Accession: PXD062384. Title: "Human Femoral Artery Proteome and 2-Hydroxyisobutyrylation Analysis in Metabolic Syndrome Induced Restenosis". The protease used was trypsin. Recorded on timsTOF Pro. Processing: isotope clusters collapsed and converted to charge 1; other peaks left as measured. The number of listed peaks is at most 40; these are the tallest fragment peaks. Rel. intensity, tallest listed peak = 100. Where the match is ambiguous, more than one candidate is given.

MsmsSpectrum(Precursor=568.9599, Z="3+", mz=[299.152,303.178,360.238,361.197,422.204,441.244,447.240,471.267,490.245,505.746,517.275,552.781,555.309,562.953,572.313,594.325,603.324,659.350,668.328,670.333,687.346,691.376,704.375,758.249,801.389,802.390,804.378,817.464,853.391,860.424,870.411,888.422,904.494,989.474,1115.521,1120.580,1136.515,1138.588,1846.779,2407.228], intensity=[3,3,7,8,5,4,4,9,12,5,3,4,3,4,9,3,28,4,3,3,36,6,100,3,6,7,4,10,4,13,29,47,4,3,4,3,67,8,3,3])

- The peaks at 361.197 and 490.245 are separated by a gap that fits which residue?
  Observed difference: 129.048. Matching residue: glutamate (E). Residue mass: 129.043.

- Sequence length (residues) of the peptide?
  The peptide has 14 residues.

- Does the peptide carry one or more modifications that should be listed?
  None to report.

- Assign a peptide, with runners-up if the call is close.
  1. RVSQTDNSITLEWR, 0.99

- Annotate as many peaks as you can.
  361.197 y2 +WR | 490.245 y3 +E | 603.324 y4 +L | 704.375 y5 +T | 817.464 y6 +I | 904.494 y7 +S | 471.267 b4 | 572.313 b5 +T | 687.346 b6 +D | 801.389 b7 +N | 888.422 b8 +S | 870.411 b8-H2O | 659.350 a6 | 860.424 a8 | 562.953 p-H2O³⁺

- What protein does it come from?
  Tenascin (TNC, P24821), residues 901 to 914.